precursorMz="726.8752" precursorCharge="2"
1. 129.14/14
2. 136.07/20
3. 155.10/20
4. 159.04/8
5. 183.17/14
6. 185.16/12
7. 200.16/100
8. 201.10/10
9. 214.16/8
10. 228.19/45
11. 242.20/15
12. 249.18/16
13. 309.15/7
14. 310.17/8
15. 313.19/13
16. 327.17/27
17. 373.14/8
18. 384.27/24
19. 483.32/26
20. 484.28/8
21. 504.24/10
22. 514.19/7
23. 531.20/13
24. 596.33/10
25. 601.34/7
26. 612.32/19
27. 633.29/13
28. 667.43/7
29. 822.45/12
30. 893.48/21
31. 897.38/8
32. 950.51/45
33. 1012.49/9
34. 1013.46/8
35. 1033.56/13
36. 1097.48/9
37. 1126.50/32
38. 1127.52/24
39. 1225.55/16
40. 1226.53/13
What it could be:
#1 NLVNDDDAIVAASK(+8) (0.99)
Formula: C54[13C]6H101N15[15N]2O24
Theoretical neutral mass: 1451.7347 Da
Matched intensity: 59%
Bond coverage: 11 of 13
Species: Homo sapiens
Residues whose order the peaks leave open: N1-L2
Annotated peaks: 155.10 (y1), 200.16 (a2), 228.19 (b2), 242.20 (y2), 309.15 (b3-H2O), 310.17 (b3-NH3), 313.19 (y3), 327.17 (b3), 384.27 (y4), 483.32 (y5), 484.28 (y5 M+1), 596.33 (y6), 667.43 (y7), 897.38 (y9), 1012.49 (y10), 1126.50 (y11), 1127.52 (y11 M+1), 1225.55 (y12), 1226.53 (y12 M+1)

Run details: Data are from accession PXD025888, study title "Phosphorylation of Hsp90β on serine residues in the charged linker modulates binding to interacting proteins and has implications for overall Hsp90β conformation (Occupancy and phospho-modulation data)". This one is from Homo sapiens. The spectra were recorded on Orbitrap Fusion. Low-resolution MS/MS; allow 0.5 m/z on fragment masses.